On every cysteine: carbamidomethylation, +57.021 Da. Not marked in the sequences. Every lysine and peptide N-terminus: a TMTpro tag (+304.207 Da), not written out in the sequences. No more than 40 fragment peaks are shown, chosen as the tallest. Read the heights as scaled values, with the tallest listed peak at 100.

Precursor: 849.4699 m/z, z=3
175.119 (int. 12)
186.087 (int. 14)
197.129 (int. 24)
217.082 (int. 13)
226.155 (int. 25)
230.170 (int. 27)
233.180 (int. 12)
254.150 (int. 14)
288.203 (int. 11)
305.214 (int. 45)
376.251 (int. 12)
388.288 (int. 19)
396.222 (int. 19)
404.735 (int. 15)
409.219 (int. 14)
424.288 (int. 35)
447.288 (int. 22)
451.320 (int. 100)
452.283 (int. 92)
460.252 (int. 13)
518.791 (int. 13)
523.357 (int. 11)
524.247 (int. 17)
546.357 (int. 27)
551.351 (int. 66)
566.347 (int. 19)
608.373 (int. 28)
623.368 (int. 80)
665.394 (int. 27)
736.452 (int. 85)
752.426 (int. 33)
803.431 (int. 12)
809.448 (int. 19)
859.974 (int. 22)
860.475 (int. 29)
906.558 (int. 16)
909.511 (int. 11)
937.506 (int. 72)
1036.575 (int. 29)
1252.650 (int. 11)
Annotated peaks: int(GQ) = 186.087; int(SE) = 217.082; cleaved tag = 305.214; a(1)+ = 424.288; y(1)+ = 451.320; b(1)+ = 452.283; y(7)-NH3++ = 518.791; a(2)+ = 523.357; b(2)+ = 551.351; y(2)+ = 566.347; b(3)+ = 608.373; y(3)+ = 623.368; b(4)+ = 665.394; y(4)+ = 736.452; b(5)+ = 752.426; b(6)+ = 809.448; y(13)-H2O++ = 860.475; y(6)+ = 906.558; a(7)+ = 909.511; b(7)+ = 937.506; b(8)+ = 1036.575; b(10)+ = 1252.650
Candidate sequences: {"FVGGSGQVSEQIM[+15.9949]GLLGDK": "90%"}
Elemental formula: C99[13C]14H186N24[15N]4O35S | Precursor mass error: +6.7 ppm | Intensity explained: 73% | Cleavages seen: 14 of 18 | Species: Rattus norvegicus | Precursor neutral mass: 2545.388 Da

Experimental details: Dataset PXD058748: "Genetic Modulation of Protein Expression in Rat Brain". Species of origin: Rattus norvegicus. The digesting enzyme was trypsin. Instrument used: Orbitrap Fusion. Fragmentation used: HCD.